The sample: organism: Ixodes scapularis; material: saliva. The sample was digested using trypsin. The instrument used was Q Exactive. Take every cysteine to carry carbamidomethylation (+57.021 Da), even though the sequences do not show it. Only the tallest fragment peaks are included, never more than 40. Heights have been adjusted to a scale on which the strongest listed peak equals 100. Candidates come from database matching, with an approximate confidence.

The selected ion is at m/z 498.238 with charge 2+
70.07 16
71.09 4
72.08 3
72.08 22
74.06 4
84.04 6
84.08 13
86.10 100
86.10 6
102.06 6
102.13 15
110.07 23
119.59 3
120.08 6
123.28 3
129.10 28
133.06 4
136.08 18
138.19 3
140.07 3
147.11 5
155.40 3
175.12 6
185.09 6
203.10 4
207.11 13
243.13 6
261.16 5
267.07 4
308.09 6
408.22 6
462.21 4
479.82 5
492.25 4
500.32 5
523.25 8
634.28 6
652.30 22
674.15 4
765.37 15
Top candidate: ETLEDFNK
Confidence: 0.99
Chemical formula: C43H66N10O17
Calculated mass: 994.4607 Da
Backbone bonds with an ion: 5 of 7
Species: Ixodes scapularis
Measured neutral mass: 994.461 Da
Order taken from the database: E1-L3
Fragment assignments:
mz,ion
86.10,imm(L/I)
129.10,y(1)-18
652.30,y(5)
84.08,imm(K-17)
523.25,y(4)
408.22,y(3)
120.08,imm(F)
634.28,y(5)-18
102.06,a(1)
243.13,internal LE
84.04,imm(E-18)
261.16,y(2)
147.11,y(1)
74.06,imm(T)
203.10,a(2)